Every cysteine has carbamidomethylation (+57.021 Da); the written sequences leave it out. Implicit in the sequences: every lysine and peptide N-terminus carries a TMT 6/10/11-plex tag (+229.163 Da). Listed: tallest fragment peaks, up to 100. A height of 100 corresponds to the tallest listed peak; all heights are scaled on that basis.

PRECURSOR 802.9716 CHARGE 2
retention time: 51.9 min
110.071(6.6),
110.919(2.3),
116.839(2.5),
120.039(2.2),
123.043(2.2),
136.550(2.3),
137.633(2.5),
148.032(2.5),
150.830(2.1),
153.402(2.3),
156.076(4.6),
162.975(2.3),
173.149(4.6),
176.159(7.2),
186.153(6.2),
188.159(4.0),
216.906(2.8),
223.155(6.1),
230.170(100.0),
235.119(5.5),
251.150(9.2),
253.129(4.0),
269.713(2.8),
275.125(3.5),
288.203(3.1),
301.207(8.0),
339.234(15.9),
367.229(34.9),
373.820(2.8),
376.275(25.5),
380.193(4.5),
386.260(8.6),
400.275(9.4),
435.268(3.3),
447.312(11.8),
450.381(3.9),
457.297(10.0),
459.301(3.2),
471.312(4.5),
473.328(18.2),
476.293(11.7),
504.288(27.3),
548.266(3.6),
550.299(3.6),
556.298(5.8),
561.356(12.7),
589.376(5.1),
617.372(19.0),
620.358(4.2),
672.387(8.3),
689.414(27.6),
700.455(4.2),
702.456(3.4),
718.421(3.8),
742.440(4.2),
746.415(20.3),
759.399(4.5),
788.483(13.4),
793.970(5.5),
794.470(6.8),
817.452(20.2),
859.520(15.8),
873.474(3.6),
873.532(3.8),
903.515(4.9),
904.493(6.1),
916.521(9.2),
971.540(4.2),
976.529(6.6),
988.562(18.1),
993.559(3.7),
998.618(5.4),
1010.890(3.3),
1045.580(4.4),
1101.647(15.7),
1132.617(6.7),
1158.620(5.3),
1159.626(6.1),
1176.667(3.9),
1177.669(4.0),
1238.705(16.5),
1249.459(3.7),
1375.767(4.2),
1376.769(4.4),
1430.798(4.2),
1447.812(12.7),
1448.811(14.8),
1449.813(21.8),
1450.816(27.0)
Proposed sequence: HHLEAVQNAK [high, 90%]
Modified residues: only the fixed ones; Formula: C65[13C]8H119N19[15N]2O19; Monoisotopic mass: 1603.9200 Da; Precursor error: +5.4 ppm; Cleavages seen: 9 of 9; Observed mass: 1603.929 Da
Interpreted peaks:
y1	376.275
y2	447.312
y3	561.356
y4	689.414
y5	788.483
y6	859.520
y7	988.562
y8	1101.647
y9	1238.705
b1	367.229
b2	504.288
b3	617.372
b4	746.415
b5	817.452
b6	916.521
b8	1158.620
y4-NH3	672.387
y7-NH3	971.540
a1	339.234
a2	476.293
a3	589.376
a4	718.421
internal HL-CO	223.155
internal HL	251.150
internal HLE	380.193
immonium H	110.071
cleaved tag	230.170
b8 isotope	1159.626

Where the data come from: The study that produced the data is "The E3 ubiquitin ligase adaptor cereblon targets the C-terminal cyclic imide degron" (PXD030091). The study's record names Homo sapiens and Bos taurus. The sample: strain: MM.1S; material: cells. The sample was digested using trypsin. Which instrument and fragmentation? Orbitrap Fusion Lumos and HCD.